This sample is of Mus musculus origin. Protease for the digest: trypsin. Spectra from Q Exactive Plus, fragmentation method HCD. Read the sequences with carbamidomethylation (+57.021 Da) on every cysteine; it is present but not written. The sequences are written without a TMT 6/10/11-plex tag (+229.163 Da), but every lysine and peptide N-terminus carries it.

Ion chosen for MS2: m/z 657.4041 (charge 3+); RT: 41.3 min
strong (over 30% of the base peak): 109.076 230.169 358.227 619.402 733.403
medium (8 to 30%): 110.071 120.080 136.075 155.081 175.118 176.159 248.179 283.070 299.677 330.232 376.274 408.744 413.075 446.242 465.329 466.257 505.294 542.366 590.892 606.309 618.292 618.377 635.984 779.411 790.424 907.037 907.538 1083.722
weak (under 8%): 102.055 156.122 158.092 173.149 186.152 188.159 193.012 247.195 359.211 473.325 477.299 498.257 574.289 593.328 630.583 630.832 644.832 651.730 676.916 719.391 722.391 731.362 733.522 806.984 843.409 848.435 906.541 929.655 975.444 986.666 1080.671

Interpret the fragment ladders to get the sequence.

With m/z 657.4041 and charge 3+, the precursor has a neutral mass of 1969.190 Da.

y series, C-terminal end first, starting from the mass of water plus a proton (19.018):
y1 376.274: +357.256 = K(+229.16)
y2 733.522: +357.248 = K(+229.16)
y4 929.655: +196.133 = a gap that may be P + V (this step gives no order)
y5 986.666: +57.011 = G
y6 1083.722: +97.056 = P
Last y -> MH+ (whole peptide): 886.48 = a gap of unknown composition

The b series goes from the N-terminus, and its starting value is a proton (1.007):
b1 358.227: +357.220 = Q with the terminal +229.16
b2 505.294: +147.067 = F
b3 618.377: +113.083 = L/I
b4 733.403: +115.026 = D
b5 790.424: +57.021 = G

From b 790.424, y 1083.722 and the neutral mass: 97.06 = P

What the steps support is QFLDGPPG<gap 196.133>KK; they leave the rest open. L is written for L/I.

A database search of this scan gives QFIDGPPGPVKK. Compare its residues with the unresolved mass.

PV accounts for the 196.133 gap (calc. 196.121).
Peptide mass: 1969.197 Da (calculated).

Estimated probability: 99%
Ions assigned: 376.274 -> y1, 733.522 -> y2, 929.655 -> y4, 465.329 -> y4^2, 986.666 -> y5, 1083.722 -> y6, 542.366 -> y6^2, 590.892 -> y7^2, 619.402 -> y8^2, 676.916 -> y9^2, 806.984 -> y11^2, 358.227 -> b1, 505.294 -> b2, 618.377 -> b3, 733.403 -> b4, 790.424 -> b5, 330.232 -> a1, 477.299 -> a2, 651.730 -> p-NH3^3, 120.080 -> F immonium, 230.169 -> whole tag